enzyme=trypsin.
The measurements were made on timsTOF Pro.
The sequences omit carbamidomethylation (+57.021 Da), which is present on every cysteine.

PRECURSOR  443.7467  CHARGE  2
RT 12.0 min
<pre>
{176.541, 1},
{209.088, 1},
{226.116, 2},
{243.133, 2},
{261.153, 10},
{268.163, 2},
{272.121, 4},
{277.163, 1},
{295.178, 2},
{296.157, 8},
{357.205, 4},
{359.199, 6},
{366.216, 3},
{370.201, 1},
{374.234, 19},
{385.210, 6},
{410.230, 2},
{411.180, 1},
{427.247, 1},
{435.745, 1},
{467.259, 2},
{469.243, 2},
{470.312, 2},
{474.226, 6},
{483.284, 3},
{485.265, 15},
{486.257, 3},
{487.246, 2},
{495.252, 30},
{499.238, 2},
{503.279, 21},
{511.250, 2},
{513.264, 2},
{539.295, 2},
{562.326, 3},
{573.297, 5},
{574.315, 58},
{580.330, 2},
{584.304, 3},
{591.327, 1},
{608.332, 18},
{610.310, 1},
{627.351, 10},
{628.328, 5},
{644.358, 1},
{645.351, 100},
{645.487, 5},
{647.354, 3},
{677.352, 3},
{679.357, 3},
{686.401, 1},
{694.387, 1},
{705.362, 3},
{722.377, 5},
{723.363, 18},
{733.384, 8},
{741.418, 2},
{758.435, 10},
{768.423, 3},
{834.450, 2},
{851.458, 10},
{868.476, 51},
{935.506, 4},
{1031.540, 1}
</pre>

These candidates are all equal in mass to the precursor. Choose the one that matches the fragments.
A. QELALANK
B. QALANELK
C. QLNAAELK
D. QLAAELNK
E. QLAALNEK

D, sequence QLAAELNK. Series b and y, matched ions: 2 for A, 3 for B, 2 for C, 7 for D and 4 for E.

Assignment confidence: 99%
Explained peaks: 645.351 [y(6)], 574.315 [y(5)], 495.252 [b(5)-H2O], 503.279 [y(4)], 374.234 [y(3)], 608.332 [b(6)-H2O], 723.363 [b(7)-NH3], 485.265 [y(4)-H2O], 758.435 [y(7)], 261.153 [y(2)], 296.157 [b(3)-NH3], 722.377 [b(7)-H2O], 628.328 [y(6)-NH3], 272.121 [int(AAE)], 486.257 [y(4)-NH3], 513.264 [b(5)], 295.178 [b(3)-H2O], 243.133 [int(EL)]